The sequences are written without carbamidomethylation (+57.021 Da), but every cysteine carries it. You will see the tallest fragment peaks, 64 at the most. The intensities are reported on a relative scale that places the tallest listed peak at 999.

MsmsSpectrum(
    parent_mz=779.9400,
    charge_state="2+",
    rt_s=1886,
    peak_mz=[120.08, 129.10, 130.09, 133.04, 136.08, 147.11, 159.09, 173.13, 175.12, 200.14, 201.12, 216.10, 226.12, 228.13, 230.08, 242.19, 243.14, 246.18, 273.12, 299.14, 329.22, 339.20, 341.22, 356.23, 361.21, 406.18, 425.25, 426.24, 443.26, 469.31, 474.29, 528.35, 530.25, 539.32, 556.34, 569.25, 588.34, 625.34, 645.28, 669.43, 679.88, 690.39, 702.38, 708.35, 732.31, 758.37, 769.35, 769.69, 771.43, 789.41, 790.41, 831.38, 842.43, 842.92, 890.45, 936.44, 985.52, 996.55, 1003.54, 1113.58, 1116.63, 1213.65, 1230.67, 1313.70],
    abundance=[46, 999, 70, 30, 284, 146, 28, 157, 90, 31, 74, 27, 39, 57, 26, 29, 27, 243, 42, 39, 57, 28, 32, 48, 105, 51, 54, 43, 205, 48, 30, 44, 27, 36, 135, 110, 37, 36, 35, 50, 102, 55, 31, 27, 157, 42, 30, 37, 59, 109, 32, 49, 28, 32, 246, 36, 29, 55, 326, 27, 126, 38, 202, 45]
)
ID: SLKNILTSNNIDVK (fairly high, 90%)
Elemental formula: C67H119N19O23; Precursor error: -4.6 ppm; Matched intensity: 72%; Cleavages seen: 12 of 13; Observed mass: 1557.865 Da; Residues whose order the peaks leave open: S1-L2
Ions assigned: 129.10 [y1-H2O], 130.09 [y1-NH3], 147.11 [y1], 173.13 [a2], 200.14 [int. NI-CO], 201.12 [b2], 228.13 [int. NI], 242.19 [int. LK], 243.14 [int. KN], 246.18 [y2], 329.22 [b3], 341.22 [int. NIL], 356.23 [int. LKN], 361.21 [y3], 425.25 [b4-H2O], 426.24 [b4-NH3], 443.26 [b4], 469.31 [int. LKNI], 474.29 [y4], 528.35 [a5], 539.32 [b5-NH3], 556.34 [b5], 588.34 [y5], 669.43 [b6], 679.88 [y12^2], 702.38 [y6], 771.43 [precursor-NH3^2], 789.41 [y7], 890.45 [y8], 1003.54 [y9], 1116.63 [y10], 1213.65 [y11-NH3], 1230.67 [y11], 1313.70 [b12]

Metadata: Species sampled: Homo sapiens. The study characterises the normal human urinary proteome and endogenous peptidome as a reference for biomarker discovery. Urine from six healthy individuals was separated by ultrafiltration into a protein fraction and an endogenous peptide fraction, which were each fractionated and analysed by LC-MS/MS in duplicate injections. Recorded for this sample: material: urine; clinical group: healthy; extract: protein fraction (ultrafiltration retentate, digested); fraction: fraction 6; method: LC-MS/MS, Q Exactive. Fragmentation technique: HCD.